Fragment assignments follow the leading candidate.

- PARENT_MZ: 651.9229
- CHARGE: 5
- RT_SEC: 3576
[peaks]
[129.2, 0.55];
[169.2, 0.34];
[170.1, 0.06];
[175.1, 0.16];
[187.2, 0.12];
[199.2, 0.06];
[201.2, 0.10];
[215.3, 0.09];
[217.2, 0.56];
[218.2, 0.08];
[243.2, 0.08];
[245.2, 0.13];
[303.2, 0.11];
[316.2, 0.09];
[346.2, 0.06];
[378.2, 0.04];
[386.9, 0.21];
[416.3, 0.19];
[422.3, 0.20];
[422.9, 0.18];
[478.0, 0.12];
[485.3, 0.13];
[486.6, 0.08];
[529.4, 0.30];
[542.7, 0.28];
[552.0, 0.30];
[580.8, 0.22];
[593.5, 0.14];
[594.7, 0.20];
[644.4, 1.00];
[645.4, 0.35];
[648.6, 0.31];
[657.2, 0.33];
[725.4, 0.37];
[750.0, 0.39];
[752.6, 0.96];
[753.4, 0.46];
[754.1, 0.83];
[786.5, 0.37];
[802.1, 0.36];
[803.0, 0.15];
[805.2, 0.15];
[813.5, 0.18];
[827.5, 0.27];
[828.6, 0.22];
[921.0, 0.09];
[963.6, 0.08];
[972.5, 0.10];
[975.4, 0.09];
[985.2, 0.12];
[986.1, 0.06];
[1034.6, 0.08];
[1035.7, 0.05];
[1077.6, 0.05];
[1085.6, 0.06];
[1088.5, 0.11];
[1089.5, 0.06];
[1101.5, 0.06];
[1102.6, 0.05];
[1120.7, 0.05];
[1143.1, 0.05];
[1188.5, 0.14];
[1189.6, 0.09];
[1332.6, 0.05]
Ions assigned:
  175.1 y1 +R
  303.2 y2 +Q
  416.3 y3 +I
  529.4 y4 +L
  644.4 y5 +D
  386.9 y6++ +K
  422.3 y7++ +A
  972.5 y8 +E
  1101.5 y9 +E
  1188.5 y10 +S
  752.6 y13++ +TDV
  802.1 y14++ +V
  580.8 y15+++ +H
  921.0 y23+++
  245.2 b2 +IM
  754.1 b6
  593.5 b9++ +RFQ
  1332.6 b10 +F
  827.5 b13++ +PSH
  985.2 b16++ +VTD
  657.2 b16+++
  1034.6 b17++ +V
  805.2 b20+++ +SEE
  217.2 a2
  648.6 precursor-H2O^5
  645.4 y5 isotope
  1102.6 y9 isotope
  1189.6 y10 isotope
Suggested sequence: IMNHEERFQFPSHVTDVSEEAKDLIQR
Est. probability: 0.99
Formula: C141H219N41O46S
Error: +0.1 ppm
Matched intensity: 57%
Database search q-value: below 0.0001
Protein match: Serine/threonine-protein kinase MRCK beta (CDC42BPB, Q9Y5S2)
Species: Homo sapiens

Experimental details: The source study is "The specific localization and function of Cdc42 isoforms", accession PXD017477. The sample comes from Homo sapiens. Sample details: strain: HEK; material: cell lysate; extract: GFP-Trap immunoprecipitation, on-bead trypsin/LysC digest; time: 2 days after transfection. Enzyme used for proteolysis: trypsin. The instrument in this experiment was Orbitrap Fusion; ions were fragmented by HCD. Expect fragment mass errors of up to 0.5 m/z.